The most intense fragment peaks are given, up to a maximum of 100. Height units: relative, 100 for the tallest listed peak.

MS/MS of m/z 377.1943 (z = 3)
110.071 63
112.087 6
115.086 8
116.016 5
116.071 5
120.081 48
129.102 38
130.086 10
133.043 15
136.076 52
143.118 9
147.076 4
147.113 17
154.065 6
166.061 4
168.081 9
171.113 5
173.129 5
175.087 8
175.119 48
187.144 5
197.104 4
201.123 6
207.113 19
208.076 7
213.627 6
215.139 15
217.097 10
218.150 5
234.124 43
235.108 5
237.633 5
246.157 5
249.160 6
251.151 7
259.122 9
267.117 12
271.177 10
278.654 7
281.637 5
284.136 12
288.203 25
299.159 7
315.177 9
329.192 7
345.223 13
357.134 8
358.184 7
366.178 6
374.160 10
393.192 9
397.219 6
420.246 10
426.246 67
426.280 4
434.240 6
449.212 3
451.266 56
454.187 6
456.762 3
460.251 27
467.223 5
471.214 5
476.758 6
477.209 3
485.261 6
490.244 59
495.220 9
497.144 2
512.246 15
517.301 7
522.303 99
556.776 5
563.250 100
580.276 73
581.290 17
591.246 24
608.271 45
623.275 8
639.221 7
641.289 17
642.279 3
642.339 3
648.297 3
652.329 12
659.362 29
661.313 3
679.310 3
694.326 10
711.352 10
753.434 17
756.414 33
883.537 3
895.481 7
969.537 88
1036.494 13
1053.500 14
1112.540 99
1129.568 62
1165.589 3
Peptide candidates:
1) C[Carbamidomethyl]GRPHAYIR, 50%
2) C[Carbamidomethyl]GRPHAYLR, 50%
Mass alone cannot separate the I and L versions.
Neutral mass: 1128.561 Da
Annotated peaks (top candidate): 175.119 y1 | 288.203 y2 | 451.266 y3 | 522.303 y4 | 659.362 y5 | 756.414 y6 | 456.762 y7^2 | 969.537 y8 | 374.160 b3 | 471.214 b4 | 608.271 b5 | 679.310 b6 | 271.177 y2-NH3 | 434.240 y3-NH3 | 642.339 y5-NH3 | 476.758 y8-NH3^2 | 357.134 b3-NH3 | 454.187 b4-NH3 | 591.246 b5-NH3 | 133.043 a1 | 580.276 a5 | 1129.568 precursor | 110.071 Imm-H | 112.087 Imm-R-NH3 | 136.076 Imm-Y

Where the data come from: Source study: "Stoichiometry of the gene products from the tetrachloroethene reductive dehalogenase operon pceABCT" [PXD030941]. enzyme=trypsin. Acquisition was done on Orbitrap Exploris 480.